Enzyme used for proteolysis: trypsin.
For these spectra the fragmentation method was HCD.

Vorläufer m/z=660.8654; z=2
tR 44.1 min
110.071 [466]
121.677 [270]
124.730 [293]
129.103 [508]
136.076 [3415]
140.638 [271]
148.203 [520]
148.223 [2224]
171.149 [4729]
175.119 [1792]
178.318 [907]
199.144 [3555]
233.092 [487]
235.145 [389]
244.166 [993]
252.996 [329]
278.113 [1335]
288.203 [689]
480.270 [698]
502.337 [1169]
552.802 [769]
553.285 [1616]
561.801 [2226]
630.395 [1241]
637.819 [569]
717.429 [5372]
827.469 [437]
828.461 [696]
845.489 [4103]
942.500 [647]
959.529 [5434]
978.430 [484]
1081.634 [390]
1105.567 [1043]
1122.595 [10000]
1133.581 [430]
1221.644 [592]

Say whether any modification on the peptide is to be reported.
Nope.

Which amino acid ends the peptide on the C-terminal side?
The residue is arginine (R).

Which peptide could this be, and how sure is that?
VVYNQSQTLLR
P(correct): 99%

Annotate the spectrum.
  1122.60 y9
  959.53 y8
  717.43 y6
  171.15 a2
  845.49 y7
  199.14 b2
  136.08 Imm-Y
  561.80 y9^2
  175.12 y1
  553.29 y9-NH3^2
  278.11 int(YN)
  630.40 y5
  502.34 y4
  1105.57 y9-NH3
  552.80 y9-H2O^2
  480.27 y8^2
  828.46 y7-NH3
  288.20 y2
  942.50 y8-NH3
  827.47 y7-H2O

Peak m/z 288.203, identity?
That's y2 at m/z 288.203, in other words the last 2 residues (LR), charge 1+.